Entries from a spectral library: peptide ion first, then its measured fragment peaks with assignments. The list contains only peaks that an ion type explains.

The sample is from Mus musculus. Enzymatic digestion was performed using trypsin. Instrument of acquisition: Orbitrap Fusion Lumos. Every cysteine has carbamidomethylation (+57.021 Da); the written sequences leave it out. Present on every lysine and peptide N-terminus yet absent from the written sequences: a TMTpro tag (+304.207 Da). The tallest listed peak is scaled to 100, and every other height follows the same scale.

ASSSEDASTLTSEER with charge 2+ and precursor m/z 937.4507
[158.092,9] [y1-NH3], [175.118,41] [y1], [304.161,24] [y2], [305.214,15] [tag ion], [348.256,10] [a1], [376.251,21] [b1], [463.283,14] [b2], [520.234,6] [y4], [619.336,11] [b4-H2O], [621.283,5] [y5],
[734.364,9] [y6], [766.391,7] [b5], [835.413,6] [y7], [881.416,18] [b6], [922.447,7] [y8], [952.450,7] [b7], [975.472,10] [y9-H2O], [993.483,100] [y9], [1021.469,8] [b8-H2O], [1039.485,10] [b8],
[1090.497,5] [y10-H2O], [1108.510,13] [y10], [1122.517,5] [b9-H2O], [1324.585,8] [y12], [1498.647,13] [y14], [1699.774,73] [b14]
Match probability: 0.99